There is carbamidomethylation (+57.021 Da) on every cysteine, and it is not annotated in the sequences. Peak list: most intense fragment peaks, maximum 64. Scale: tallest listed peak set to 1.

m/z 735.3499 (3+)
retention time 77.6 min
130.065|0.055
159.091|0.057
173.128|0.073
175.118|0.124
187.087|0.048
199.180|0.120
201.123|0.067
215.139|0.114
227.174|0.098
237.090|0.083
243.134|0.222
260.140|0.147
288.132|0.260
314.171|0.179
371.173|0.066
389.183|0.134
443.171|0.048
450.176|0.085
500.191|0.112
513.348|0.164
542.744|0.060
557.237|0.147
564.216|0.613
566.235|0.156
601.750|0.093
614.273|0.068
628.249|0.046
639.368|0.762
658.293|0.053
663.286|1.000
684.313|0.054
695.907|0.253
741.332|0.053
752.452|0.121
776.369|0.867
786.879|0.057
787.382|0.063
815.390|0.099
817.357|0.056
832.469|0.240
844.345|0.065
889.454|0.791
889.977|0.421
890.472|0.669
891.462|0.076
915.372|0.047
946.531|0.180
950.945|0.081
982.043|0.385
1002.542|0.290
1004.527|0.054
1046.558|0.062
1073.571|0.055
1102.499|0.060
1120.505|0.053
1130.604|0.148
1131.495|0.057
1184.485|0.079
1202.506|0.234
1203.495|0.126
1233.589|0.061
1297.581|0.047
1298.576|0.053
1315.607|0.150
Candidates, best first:
#1 TWTWGPCGQGAILLVNCDR	confident, 99%
Modified residues: only the fixed ones
Theoretical neutral mass: 2203.0303 Da
Mass error: -1.1 ppm
Bond coverage: 13 of 18
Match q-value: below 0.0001
Taxon: Homo sapiens
Order not shown by the fragments: T1-W2, P6-Q9, C17-D18
Identified fragments: 175.118 is y1 | 450.176 is y3 | 564.216 is y4 | 663.286 is y5 | 776.369 is y6 | 889.454 is y7 | 1002.542 is y8 | 1073.571 is y9 | 1130.604 is y10 | 786.879 is y14^2 | 815.390 is y15^2 | 288.132 is b2 | 389.183 is b3 | 1202.506 is b11 | 1315.607 is b12 | 371.173 is b3-H2O | 614.273 is b5-H2O | 1184.485 is b11-H2O | 1297.581 is b12-H2O | 1298.576 is b12-NH3 | 260.140 is a2 | 199.180 is internal-IL-CO | 227.174 is internal-IL | 443.171 is internal-PCGQ | 500.191 is internal-PCGQG | 159.091 is imm W | 787.382 is y14^2 iso1

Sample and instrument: Source species: Homo sapiens. Experimental condition: material: colon biopsy tissue; clinical group: severe ulcerative colitis; treatment: none (no infliximab history). Protease used: trypsin. Tandem mass spectra were obtained on Orbitrap Exploris 480 by means of HCD fragmentation.